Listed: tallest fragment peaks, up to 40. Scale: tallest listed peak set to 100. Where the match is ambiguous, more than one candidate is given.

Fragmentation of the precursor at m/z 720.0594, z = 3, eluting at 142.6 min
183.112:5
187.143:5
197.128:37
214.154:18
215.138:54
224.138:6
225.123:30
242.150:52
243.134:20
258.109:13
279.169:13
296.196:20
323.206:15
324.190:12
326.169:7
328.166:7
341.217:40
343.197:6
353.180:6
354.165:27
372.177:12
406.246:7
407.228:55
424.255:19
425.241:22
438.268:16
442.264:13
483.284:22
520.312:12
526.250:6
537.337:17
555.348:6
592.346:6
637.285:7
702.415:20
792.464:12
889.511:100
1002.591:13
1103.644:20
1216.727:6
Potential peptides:
* ELELQEAELTLPSLGKPYK: very strong
PTMs: none
Chemical formula: C98H160N22O32
Calculated monoisotopic mass: 2157.1569 Da
Mass error: -0.2 ppm
Cleavages seen: 9 of 18
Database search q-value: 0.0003
Source protein: Excitatory amino acid transporter 4 (Slc1a6, O35544)
Position in protein: 523-541
Order taken from the database: E1-L2, L4-E8, S13-L14, G15-K16, P17-K19
Fragment ions: int(LQ-CO) at 214.154 | a2 at 215.138 | b2-H2O at 225.123 | int(LQ) at 242.150 | b2 at 243.134 | int(QE) at 258.109 | b3-H2O at 354.165 | b3 at 372.177 | y3 at 407.228 | y5 at 592.346 | y7 at 792.464 | y8 at 889.511 | y9 at 1002.591 | y10 at 1103.644 | y11 at 1216.727

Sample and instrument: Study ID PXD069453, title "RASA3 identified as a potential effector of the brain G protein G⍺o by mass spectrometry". The sample comes from Mus musculus. Sample conditions: material: whole brain lysate immunoprecipitate; treatment: anti-Gαo IP, GTPγS; dose: 100 µM nucleotide; extract: gel plug in-gel tryptic digest. The protease here was trypsin. Fragmentation: HCD; instrument: Q Exactive Plus.